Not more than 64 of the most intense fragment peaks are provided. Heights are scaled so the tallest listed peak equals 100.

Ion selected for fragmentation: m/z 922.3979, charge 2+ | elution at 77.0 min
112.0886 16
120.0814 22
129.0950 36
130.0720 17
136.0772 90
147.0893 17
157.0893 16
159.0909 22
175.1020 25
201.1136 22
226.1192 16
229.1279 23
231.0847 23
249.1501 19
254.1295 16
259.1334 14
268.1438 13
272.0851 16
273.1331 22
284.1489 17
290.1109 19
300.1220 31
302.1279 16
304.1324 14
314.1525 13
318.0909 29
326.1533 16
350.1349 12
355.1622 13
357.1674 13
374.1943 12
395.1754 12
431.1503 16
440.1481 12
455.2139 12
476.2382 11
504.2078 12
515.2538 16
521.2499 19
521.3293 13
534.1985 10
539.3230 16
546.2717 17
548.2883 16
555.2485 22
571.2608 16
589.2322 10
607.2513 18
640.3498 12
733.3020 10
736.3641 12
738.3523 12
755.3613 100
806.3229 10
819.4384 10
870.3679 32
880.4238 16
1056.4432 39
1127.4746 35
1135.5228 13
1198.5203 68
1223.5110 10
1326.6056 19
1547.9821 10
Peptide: SSDDLQAAWDYAMSGAR 0.90
Modified residues: none; Monoisotopic mass: 1842.7843 Da; Precursor mass error: -1.6 ppm; Intensity explained: 39%; Bonds covered: 7 of 16; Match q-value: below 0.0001; Neutral mass: 1842.781 Da; Residues the ladder does not order: S1-L5, Y11-A12, M13-R17
Annotation:
136.0772,imm Y
159.0909,imm W
229.1279,y2-NH3
272.0851,b3-H2O
318.0909,int. SDD
521.2499,y5
555.2485,y10-H2O++
755.3613,y7
870.3679,y8
1056.4432,y9
1127.4746,y10
1198.5203,y11
1326.6056,y12

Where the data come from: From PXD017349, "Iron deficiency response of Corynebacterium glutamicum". The origin of the sample is Corynebacterium glutamicum ATCC 13032. Sample conditions: strain: ATCC 13032; genotype: wild type; material: cells; medium: glucose minimal medium; time: late exponential phase; treatment: regular iron; dose: 36 µM iron. The peptides come from proteins digested with trypsin. Instrument = TripleTOF 6600.